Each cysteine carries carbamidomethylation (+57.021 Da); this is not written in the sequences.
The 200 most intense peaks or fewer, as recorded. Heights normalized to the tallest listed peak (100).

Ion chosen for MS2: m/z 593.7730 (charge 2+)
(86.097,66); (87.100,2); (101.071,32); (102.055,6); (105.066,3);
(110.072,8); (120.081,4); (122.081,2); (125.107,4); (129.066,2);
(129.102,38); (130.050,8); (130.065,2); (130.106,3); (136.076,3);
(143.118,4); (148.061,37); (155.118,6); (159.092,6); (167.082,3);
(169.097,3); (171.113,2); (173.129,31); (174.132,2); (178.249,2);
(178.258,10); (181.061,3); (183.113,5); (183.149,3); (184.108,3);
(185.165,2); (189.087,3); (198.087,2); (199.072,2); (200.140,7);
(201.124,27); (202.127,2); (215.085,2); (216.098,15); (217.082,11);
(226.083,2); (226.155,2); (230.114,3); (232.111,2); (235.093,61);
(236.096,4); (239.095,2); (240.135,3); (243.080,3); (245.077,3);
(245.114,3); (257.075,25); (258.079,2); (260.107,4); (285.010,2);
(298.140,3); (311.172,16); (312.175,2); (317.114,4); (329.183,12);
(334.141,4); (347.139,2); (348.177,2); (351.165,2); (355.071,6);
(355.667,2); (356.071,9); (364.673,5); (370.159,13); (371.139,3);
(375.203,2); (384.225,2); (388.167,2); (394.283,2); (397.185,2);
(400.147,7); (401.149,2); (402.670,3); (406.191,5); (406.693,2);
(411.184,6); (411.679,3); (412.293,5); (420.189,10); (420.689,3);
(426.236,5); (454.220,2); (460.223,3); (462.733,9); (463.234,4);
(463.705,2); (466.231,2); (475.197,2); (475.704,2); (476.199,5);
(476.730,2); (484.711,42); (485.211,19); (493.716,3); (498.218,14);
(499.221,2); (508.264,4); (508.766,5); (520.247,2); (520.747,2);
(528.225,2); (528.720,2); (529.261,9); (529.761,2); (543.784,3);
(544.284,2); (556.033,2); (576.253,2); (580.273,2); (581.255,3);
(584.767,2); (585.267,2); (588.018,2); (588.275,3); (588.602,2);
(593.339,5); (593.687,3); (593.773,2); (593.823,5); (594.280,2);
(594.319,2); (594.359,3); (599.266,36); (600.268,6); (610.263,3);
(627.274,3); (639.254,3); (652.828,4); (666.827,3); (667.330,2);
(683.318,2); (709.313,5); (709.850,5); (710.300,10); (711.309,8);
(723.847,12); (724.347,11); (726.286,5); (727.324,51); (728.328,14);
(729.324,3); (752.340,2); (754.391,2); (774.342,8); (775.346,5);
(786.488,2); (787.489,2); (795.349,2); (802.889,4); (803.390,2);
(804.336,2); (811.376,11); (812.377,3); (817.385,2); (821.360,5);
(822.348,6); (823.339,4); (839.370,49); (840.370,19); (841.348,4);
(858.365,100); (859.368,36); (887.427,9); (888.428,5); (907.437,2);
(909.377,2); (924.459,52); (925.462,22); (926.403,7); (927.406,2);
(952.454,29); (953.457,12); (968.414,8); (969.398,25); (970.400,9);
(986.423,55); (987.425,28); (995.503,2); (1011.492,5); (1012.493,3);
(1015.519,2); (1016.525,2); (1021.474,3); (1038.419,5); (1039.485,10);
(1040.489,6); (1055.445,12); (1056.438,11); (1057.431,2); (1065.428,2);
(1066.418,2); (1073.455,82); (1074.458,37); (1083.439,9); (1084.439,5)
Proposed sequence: unknown

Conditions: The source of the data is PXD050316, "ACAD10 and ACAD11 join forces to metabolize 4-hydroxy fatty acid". In terms of species, the sample is from Homo sapiens. The sample: material: cell lysate affinity pull-down; extract: anti-HA pull-down. The proteins underwent Glu-C digestion. Fragmentation by HCD; spectra measured on Orbitrap Fusion Lumos.